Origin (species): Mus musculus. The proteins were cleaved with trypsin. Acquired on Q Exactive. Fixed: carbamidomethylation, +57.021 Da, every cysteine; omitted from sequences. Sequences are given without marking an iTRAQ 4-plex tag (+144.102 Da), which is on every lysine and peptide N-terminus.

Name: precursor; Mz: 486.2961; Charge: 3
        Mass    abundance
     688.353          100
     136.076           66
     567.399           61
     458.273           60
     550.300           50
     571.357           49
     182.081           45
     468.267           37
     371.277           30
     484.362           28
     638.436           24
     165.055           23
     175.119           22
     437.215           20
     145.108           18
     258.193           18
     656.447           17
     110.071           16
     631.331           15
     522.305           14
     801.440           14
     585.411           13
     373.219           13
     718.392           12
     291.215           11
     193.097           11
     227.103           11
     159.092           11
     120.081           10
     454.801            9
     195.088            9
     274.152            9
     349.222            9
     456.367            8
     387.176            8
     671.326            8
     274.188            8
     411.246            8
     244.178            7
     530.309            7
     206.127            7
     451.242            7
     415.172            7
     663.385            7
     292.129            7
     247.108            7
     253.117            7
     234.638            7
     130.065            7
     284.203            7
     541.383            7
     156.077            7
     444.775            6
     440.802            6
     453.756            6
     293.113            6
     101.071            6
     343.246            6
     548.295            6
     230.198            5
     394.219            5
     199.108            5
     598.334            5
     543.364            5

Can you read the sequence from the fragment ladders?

The neutral mass calculated from the precursor m/z 486.2961 and charge 3+ is 1455.866 Da.

Reading from the C-terminal end, the y series starts at water plus a proton (19.018):
y1 175.119: +156.101 = R
y2 274.188: +99.069 = V
y3 411.246: +137.058 = H
y4 468.267: +57.021 = G
y5 631.331: +163.064 = Y
y6 688.353: +57.022 = G
y7 801.440: +113.087 = L/I
The whole peptide (MH+) lies 655.43 above the last y ion, matching residues not identified by this step

b ladder (N-terminus first), start = proton (1.007):
b1 258.193: +257.186 = L/I with the terminal +144.10
b2 371.277: +113.084 = L/I
b3 484.362: +113.085 = L/I
b4 585.411: +101.049 = T
b5 656.447: +71.036 = A

The peptide LLLTAIGYGHVR is the match, with a theoretical mass of 1455.868 Da. Telling L from I takes more than these masses.

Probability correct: 99%
Matched peaks: y6 = 688.353 | immonium Y = 136.076 | b4-H2O = 567.399 | y4 = 468.267 | b2 = 371.277 | b3 = 484.362 | b5-H2O = 638.436 | y1 = 175.119 | whole tag = 145.108 | b1 = 258.193 | b5 = 656.447 | immonium H = 110.071 | y5 = 631.331 | y7 = 801.440 | b4 = 585.411 | int. GH = 195.088 | a3 = 456.367 | y6-NH3 = 671.326 | y2 = 274.188 | y3 = 411.246 | y3++ = 206.127 | y4-NH3 = 451.242 | int. GYGH = 415.172 | y4++ = 234.638 | a1 = 230.198 | y3-NH3 = 394.219